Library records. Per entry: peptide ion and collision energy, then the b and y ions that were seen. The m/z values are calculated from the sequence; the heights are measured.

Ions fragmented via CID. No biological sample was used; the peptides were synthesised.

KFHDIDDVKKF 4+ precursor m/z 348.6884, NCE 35
166.086 20 y1
252.794 40 b6^3
261.176 999 y4^2
294.181 20 y2
318.689 30 y5^2
321.174 20 b5^2
376.203 20 y6^2
378.687 30 b6^2
422.276 120 y3
432.745 20 y7^2
436.201 839 b7^2
490.258 50 y8^2

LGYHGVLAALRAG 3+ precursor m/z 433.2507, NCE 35
147.076 10 y2
171.113 20 b2
208.634 130 y4^2
244.153 170 y5^2
279.672 240 y6^2
303.178 150 y3
314.166 70 b6^2
334.176 30 b3
336.214 140 y7^2
370.708 340 b7^2
385.748 150 y8^2
406.227 410 b8^2
414.259 40 y9^2
416.262 999 y4
441.745 80 b9^2
471.235 20 b4
482.788 20 y10^2
487.299 699 y5
498.287 50 b10^2
528.257 50 b5
558.336 579 y6
564.320 110 y11^2
576.338 110 b11^2
592.830 100 y12^2
611.856 140 b12^2
627.325 200 b6
671.420 50 y7
740.409 170 b7
770.488 40 y8
811.446 90 b8
882.483 40 b9

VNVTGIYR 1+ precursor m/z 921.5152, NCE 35
313.187 80 b3
338.182 220 y2
414.235 130 b4
451.266 220 y3
471.256 450 b5
508.288 360 y4
584.340 999 b6
609.336 410 y5
708.404 669 y6
747.404 370 b7
822.447 110 y7

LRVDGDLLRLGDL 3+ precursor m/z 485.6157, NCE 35
247.129 190 y2
270.192 20 b2
304.150 40 y3
328.672 30 b6^2
343.713 100 y6^2
369.261 20 b3
385.214 310 b7^2
400.255 150 y7^2
417.234 340 y4
441.756 370 b8^2
457.769 180 y8^2
519.806 699 b9^2
541.309 40 b5
543.793 10 y10^2
573.336 400 y5
576.348 360 b10^2
593.327 20 y11^2
604.859 999 b11^2
656.336 150 b6
662.373 889 b12^2
671.378 30 y12^2
686.420 290 y6
769.420 200 b7
799.504 20 y7

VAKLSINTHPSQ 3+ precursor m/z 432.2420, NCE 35
147.076 85 y1
171.113 110 b2
206.650 73 b4^2
234.108 37 y2
250.166 24 b5^2
299.208 37 b3
306.708 134 b6^2
331.161 305 y3
342.159 158 y6^2
363.729 97 b7^2
398.701 97 y7^2
412.292 146 b4
414.253 573 b8^2
442.217 12 y8^2
468.220 49 y4
482.782 366 b9^2
498.759 49 y9^2
499.324 73 b5
531.309 37 b10^2
562.807 962 y10^2
569.268 207 y5
574.825 609 b11^2
598.325 999 y11^2
612.408 110 b6
683.311 231 y6